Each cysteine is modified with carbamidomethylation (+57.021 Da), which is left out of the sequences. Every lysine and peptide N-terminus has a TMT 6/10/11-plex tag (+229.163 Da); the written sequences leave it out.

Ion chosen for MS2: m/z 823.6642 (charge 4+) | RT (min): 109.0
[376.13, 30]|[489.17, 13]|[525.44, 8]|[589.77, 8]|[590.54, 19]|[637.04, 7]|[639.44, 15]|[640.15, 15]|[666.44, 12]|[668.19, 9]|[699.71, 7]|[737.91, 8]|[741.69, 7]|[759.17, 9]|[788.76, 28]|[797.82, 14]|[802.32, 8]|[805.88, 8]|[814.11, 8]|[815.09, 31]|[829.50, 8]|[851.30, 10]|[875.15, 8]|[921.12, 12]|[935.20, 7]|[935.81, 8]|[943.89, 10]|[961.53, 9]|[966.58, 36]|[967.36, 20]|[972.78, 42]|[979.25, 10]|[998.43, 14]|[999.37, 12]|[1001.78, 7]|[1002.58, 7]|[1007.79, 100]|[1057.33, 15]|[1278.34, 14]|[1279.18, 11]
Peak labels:
m/z 376.13: y1 +K
m/z 489.17: y2 +I
m/z 668.19: y10^2+
m/z 815.09: y12^2+ +MY
m/z 1007.79: y16^2+
m/z 1057.33: y17^2+ +V
m/z 921.12: b7
m/z 1278.34: b10 +EEV
m/z 979.25: b16^2+
m/z 759.17: y5-18
m/z 998.43: y16-18^2+
m/z 1279.18: b10 iso1
Best match: LAEGSAYEEVPTSVMYSENDISNSIK
ID confidence: 0.90
Mods: only the fixed ones | Chemical formula: C137[13C]8H229N31[15N]2O51S | Calculated mass: 3290.6270 Da | Explained intensity: 43% | Bond coverage: 7 of 25 | Taxon: Mus musculus | Observed mass: 3290.628 Da

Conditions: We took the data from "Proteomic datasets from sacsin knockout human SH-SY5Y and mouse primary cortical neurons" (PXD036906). Species sampled: Mus musculus. Protein digestion was performed with trypsin. Peptides were fragmented with CID. Fragments were measured at unit resolution, so match them within 0.5 m/z.